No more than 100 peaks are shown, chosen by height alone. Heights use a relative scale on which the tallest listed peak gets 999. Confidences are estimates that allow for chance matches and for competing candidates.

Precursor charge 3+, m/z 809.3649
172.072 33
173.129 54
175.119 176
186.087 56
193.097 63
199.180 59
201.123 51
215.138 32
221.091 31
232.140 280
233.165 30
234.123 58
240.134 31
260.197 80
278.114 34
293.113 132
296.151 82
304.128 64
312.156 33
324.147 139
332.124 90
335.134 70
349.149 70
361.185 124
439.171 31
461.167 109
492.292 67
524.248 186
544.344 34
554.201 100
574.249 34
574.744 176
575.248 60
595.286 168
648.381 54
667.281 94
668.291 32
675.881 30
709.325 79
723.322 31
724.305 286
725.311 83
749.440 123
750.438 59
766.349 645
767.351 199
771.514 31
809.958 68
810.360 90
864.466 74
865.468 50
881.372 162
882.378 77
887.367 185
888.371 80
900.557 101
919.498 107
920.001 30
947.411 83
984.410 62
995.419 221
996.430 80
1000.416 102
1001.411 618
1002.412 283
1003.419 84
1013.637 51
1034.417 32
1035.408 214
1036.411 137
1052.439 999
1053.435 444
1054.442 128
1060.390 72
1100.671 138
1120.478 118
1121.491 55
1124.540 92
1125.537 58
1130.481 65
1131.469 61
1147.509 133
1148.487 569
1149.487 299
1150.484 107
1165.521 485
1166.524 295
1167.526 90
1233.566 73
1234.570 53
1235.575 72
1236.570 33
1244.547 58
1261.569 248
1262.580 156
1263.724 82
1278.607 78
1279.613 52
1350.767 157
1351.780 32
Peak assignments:
| m/z | ion |
|---|---|
| 175.119 | y_1+ +R |
| 232.140 | y_2+ +G |
| 361.185 | y_3+ +E |
| 524.248 | y_4+ +Y |
| 595.286 | y_5+ +A |
| 709.325 | y_6+ +N |
| 766.349 | y_7+ +G |
| 881.372 | y_8+ +D |
| 995.419 | y_9+ +N |
| 1052.439 | y_10+ +G |
| 1165.521 | y_11+ +I |
| 1278.607 | y_12+ +L |
| 324.147 | b_2+ +HW |
| 439.171 | b_3+ +N(deam) |
| 554.201 | b_4+ +D |
| 667.281 | b_5+ +I |
| 724.305 | b_6+ +G |
| 887.367 | b_7+ +Y |
| 1001.411 | b_8+ +N |
| 1148.487 | b_9+ +F |
| 574.744 | b_9++ |
| 1261.569 | b_10+ +L |
| 1034.417 | y_10-H2O+ |
| 1035.408 | y_10-NH3+ |
| 1147.509 | y_11-H2O+ |
| 1130.481 | b_9-H2O+ |
| 1131.469 | b_9-NH3+ |
| 1244.547 | b_10-NH3+ |
| 296.151 | a_2+ |
| 1120.478 | a_9+ |
| 1233.566 | a_10+ |
| 172.072 | int. GN |
| 186.087 | int. NA |
| 193.097 | int. GY-CO |
| 221.091 | int. GY |
| 278.114 | int. YN |
| 293.113 | int. YE |
| 335.134 | int. GYN |
| 349.149 | int. NAY |
| 575.248 | b_9++ isotope |
| 725.311 | b_6+ isotope |
| 767.351 | y_7+ isotope |
| 882.378 | y_8+ isotope |
| 888.371 | b_7+ isotope |
| 996.430 | y_9+ isotope |
| 1002.412 | b_8+ isotope |
| 1003.419 | b_8+ 2nd isotope |
| 1036.411 | y_10-NH3+ isotope |
| 1053.435 | y_10+ isotope |
| 1054.442 | y_10+ 2nd isotope |
| 1121.491 | a_9+ isotope |
| 1149.487 | b_9+ isotope |
| 1150.484 | b_9+ 2nd isotope |
| 1166.524 | y_11+ isotope |
| 1167.526 | y_11+ 2nd isotope |
| 1234.570 | a_10+ isotope |
| 1235.575 | a_10+ 2nd isotope |
| 1236.570 | a_10+ 3rd isotope |
| 1262.580 | b_10+ isotope |
| 1279.613 | y_12+ isotope |
Rank 1: HWN(deam)DIGYNFLIGNDGNAYEGR, almost certain, 99%
Mods: deamidation on N3; Formula: C108H148N30O35; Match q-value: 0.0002

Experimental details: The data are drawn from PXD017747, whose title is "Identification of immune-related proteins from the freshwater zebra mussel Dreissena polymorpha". The specimen is from Dreissena polymorpha. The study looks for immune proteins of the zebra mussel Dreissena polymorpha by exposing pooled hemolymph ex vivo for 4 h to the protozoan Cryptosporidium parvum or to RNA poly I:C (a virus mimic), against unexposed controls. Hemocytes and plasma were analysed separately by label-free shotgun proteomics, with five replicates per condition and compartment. The proteins underwent trypsin digestion. The instrument was Q Exactive HF.